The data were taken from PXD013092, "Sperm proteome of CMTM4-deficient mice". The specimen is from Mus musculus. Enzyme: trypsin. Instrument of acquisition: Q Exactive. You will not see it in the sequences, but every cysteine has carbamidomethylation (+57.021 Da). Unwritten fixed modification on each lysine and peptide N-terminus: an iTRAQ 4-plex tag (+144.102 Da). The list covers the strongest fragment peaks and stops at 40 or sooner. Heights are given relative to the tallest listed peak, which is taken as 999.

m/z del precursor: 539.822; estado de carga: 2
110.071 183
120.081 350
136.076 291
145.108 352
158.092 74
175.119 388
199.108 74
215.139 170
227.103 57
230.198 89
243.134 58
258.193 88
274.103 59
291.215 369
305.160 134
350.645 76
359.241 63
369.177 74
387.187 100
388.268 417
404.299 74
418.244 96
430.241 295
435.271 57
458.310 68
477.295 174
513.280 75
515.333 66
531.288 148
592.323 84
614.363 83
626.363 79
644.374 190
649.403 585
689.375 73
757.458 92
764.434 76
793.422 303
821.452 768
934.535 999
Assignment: IGDTILFR
P(correct): 0.99
Elemental formula: C47[13C]3H83N12[15N]O13 | Theoretical neutral mass: 1077.6304 Da | Share of listed intensity explained: 54% | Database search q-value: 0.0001 | Source protein: NADH-cytochrome b5 reductase 2 (Cyb5r2, Q3KNK3) | Residues: 111-118 | Protein's organism: Mus musculus | Measured neutral mass: 1077.629 Da
Marked peaks: 120.081 is imm(F), 145.108 is intact tag, 158.092 is y1-NH3, 175.119 is y1, 215.139 is int. TI, 230.198 is a1, 258.193 is b1, 274.103 is int. GDT, 305.160 is y2-NH3, 387.187 is int. GDTI, 418.244 is y3-NH3, 430.241 is b3, 435.271 is y3, 513.280 is b4-H2O, 531.288 is b4, 626.363 is b5-H2O, 644.374 is b5, 649.403 is y5, 757.458 is b6, 764.434 is y6, 821.452 is y7